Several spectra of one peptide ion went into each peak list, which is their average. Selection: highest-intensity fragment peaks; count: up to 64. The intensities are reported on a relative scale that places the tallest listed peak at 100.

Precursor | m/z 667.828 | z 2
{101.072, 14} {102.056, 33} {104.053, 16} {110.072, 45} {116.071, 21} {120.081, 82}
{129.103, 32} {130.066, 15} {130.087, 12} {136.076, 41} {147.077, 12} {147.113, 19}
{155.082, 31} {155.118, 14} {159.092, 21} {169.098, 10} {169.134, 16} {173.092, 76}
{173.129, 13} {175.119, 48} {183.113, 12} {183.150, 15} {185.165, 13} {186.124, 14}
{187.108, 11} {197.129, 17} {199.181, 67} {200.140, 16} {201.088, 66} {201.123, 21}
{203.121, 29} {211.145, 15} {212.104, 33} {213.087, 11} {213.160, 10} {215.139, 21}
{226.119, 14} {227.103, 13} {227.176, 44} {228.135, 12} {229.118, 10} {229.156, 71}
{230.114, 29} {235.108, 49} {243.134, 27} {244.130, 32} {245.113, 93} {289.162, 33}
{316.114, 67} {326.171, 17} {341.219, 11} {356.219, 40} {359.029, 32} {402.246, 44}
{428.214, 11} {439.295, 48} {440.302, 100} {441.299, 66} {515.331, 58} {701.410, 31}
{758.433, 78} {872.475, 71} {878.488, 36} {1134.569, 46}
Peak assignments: 175.119 (y1), 289.162 (y2), 402.246 (y3), 515.331 (y4), 701.410 (y5), 758.433 (y6), 872.475 (y7), 1134.569 (y9), 201.088 (b2), 316.114 (b3), 173.092 (a2), 341.219 (internal-LLN), 102.056 (imm E), 120.081 (imm F), 159.092 (imm W)
Possible sequences:
* AEDFNGWLLNR [99%]
Modifications: none; Formula: C60H87N17O18; Calculated mass: 1333.6415 Da; Explained intensity: 36%; Backbone bonds with an ion: 9 of 10; Order not shown by the fragments: A1-E2

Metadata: Material from Escherichia coli was analysed. The technique used to fragment the peptides was HCD.